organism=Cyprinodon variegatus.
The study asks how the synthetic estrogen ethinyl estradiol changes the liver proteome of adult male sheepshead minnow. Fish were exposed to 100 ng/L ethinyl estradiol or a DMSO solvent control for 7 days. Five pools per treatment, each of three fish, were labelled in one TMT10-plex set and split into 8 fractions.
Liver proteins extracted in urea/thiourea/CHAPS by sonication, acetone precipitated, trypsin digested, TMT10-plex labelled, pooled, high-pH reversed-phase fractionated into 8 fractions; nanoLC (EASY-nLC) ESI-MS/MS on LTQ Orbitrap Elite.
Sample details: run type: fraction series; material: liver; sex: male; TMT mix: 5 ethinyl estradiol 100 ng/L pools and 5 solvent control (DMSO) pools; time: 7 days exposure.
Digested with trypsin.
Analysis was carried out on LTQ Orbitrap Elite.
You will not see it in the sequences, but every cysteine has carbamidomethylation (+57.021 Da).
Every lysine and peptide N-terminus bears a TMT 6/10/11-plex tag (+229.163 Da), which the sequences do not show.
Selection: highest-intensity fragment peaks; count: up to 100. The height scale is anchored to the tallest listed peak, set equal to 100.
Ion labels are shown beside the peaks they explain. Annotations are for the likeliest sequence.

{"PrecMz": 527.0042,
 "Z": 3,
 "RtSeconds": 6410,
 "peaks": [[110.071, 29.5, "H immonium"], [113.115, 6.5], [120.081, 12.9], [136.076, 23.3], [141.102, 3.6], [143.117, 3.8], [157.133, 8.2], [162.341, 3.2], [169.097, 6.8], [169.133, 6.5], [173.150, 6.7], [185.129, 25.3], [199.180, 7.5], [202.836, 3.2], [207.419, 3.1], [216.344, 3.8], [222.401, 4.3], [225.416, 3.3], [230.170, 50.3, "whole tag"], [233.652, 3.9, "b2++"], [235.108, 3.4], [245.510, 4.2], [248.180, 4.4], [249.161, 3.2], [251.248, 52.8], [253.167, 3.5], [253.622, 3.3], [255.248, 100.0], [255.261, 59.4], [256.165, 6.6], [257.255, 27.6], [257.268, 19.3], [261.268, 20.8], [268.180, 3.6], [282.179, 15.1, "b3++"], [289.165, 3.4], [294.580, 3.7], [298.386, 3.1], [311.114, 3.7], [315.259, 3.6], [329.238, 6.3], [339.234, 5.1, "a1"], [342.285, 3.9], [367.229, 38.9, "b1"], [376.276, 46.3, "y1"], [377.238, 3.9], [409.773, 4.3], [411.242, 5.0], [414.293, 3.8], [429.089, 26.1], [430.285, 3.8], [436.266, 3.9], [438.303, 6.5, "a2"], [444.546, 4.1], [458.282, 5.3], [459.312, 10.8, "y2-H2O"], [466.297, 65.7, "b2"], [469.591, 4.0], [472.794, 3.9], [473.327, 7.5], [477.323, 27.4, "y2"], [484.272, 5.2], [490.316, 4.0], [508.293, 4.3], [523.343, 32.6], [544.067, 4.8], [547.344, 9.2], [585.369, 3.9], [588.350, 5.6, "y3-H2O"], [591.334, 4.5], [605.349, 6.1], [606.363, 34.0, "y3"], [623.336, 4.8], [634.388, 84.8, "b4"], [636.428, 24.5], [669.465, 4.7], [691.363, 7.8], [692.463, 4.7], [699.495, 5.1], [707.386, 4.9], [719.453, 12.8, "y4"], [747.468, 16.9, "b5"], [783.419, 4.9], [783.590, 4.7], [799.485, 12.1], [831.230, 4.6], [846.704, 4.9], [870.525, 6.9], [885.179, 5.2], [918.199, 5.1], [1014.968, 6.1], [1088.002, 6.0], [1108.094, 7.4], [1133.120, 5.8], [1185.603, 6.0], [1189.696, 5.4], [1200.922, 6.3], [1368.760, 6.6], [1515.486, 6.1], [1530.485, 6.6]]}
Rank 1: HVPALLLETK
Probability: 0.99
Theoretical neutral mass: 1577.9911 Da | Mass error: -0.2 ppm | Explained intensity: 37% | Bond coverage: 9 of 9 | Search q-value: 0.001 | Residues the ladder does not order: none